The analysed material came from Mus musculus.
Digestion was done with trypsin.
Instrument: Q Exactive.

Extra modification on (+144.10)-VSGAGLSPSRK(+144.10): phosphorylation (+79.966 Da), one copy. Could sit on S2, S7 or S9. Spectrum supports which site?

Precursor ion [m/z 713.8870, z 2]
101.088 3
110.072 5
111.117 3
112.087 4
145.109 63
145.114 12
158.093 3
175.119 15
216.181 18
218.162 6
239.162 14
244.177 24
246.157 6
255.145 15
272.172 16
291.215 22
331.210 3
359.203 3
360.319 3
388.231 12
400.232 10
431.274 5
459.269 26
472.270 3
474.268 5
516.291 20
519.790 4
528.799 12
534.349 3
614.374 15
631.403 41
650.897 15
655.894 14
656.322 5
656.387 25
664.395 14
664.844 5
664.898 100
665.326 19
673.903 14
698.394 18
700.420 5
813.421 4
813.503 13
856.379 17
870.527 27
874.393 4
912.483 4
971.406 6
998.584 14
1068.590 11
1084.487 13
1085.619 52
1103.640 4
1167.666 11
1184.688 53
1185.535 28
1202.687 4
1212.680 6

The ion evidence from y3+ at 534.349 and y4+ at 631.403 matches a modified S7 and not a modification on S9. Evidence: b3+ at 388.231, b4+ at 459.269 and b5+ at 516.291. Fits S7. Does not fit S2. The position is S7, as in (+144.10)-VSGAGLS(+79.97)PSRK(+144.10).

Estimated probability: 99%
Labelled peaks: 291.215 is y1+, 534.349 is y3+, 631.403 is y4+, 244.177 is b1+, 331.210 is b2+, 388.231 is b3+, 459.269 is b4+, 516.291 is b5+, 614.374 is y4-NH3+, 700.420 is y5-H3PO4+, 813.503 is y6-H3PO4+, 870.527 is y7-H3PO4+, 998.584 is y9-H3PO4+, 1085.619 is y10-H3PO4+, 698.394 is b7-H3PO4+, 519.790 is b10-H3PO4++, 216.181 is a1+, 431.274 is a4+, 664.898 is parent-H3PO4++, 112.087 is imm R-NH3, 145.109 is intact tag